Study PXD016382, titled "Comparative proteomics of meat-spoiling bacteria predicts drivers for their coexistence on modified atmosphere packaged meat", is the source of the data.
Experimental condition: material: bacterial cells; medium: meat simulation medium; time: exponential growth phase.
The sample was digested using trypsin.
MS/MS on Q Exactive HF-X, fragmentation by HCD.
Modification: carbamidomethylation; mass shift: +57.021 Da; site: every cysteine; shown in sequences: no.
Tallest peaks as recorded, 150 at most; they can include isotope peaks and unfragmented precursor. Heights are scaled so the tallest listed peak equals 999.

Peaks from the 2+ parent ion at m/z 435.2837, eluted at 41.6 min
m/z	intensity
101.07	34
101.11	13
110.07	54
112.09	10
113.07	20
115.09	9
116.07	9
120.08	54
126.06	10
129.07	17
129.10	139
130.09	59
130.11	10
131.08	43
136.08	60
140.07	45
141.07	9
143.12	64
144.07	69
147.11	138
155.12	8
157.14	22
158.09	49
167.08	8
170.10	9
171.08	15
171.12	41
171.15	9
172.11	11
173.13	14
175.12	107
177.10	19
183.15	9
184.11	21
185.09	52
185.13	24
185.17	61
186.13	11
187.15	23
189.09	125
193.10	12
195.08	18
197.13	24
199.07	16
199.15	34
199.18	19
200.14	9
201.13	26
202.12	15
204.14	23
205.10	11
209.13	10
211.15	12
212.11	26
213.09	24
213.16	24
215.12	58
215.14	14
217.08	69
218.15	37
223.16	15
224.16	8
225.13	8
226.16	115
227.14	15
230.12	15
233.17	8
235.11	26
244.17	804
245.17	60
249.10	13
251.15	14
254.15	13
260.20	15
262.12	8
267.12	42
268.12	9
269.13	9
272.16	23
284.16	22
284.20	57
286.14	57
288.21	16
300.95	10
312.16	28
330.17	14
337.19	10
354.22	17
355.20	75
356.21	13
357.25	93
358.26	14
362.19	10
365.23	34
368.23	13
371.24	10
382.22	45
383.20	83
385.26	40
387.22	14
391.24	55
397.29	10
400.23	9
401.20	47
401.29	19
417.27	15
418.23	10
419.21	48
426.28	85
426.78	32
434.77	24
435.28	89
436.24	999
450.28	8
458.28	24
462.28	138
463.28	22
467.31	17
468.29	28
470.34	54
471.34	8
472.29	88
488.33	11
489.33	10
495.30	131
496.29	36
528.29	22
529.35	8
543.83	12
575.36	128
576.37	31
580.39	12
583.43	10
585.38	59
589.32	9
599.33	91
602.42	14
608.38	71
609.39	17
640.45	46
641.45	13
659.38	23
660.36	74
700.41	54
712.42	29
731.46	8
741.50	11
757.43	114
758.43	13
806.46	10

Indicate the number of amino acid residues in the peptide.
A total of 8 residues.

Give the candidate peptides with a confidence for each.
QTGLIIPK
Confidence: 0.99

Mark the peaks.
244.17 (y2); 129.10 (y1-H2O); 147.11 (y1); 495.30 (b5-H2O); 226.16 (y2-H2O); 357.25 (y3); 435.28 (p^2); 426.28 (p-H2O^2); 383.20 (b4-NH3); 608.38 (b6-H2O); 245.17 (y2 M+1); 130.09 (y1-NH3); 284.20 (internal GLI); 470.34 (y4); 640.45 (y6); 101.07 (a1); 426.78 (p-H2O^2 M+1); 212.11 (b2-H2O); 213.09 (b2-NH3); 272.16 (internal TGL); 609.39 (b6-H2O M+1); 202.12 (a2); 227.14 (y2-NH3); 230.12 (b2); 358.26 (y3 M+1); 101.11 (imm(K)); 254.15 (internal TGL-H2O); 641.45 (y6 M+1); 741.50 (y7); 130.11 (y1-H2O M+1); 583.43 (y5); 397.29 (internal GLII); 269.13 (b3-H2O); 400.23 (b4); 471.34 (y4 M+1)

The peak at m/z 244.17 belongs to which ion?
At m/z 244.17: y2, corresponding to the last 2 residues (PK), charge 1+.

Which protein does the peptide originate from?
Beta-glucoside operon antiterminator (BTBSAS_170015, A0A1D2KEJ8, Brochothrix thermosphacta), residues 139 to 146.